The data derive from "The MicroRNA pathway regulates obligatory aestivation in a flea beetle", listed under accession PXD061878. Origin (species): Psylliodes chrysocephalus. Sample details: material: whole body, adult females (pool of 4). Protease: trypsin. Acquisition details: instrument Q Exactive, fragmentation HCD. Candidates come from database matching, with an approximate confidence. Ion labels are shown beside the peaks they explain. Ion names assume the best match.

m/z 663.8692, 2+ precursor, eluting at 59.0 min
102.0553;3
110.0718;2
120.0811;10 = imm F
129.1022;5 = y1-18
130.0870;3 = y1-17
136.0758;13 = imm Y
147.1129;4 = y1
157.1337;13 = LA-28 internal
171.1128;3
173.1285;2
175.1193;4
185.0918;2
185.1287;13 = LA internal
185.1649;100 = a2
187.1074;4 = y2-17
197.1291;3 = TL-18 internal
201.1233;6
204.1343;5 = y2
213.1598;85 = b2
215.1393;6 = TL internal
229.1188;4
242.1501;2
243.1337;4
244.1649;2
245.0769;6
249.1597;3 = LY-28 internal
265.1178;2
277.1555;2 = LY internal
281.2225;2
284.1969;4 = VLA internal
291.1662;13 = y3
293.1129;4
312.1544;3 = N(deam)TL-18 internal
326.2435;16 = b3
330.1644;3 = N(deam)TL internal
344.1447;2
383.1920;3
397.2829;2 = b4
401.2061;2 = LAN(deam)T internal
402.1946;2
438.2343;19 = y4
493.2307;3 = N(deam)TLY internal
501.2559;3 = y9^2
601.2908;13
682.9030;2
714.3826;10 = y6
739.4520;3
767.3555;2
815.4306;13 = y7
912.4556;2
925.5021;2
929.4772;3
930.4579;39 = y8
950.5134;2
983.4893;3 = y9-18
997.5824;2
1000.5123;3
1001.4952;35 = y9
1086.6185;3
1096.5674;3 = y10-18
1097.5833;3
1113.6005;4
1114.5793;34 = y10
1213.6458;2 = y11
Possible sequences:
  LVLAN(deam)TLYFSGK - secure, 99%
Modifications: deamidation on N5; Elemental formula: C63H99N13O18; Theoretical neutral mass: 1325.7231 Da; Error: +0.6 ppm; Bonds covered: 10 of 11; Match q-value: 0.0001; Neutral mass: 1325.724 Da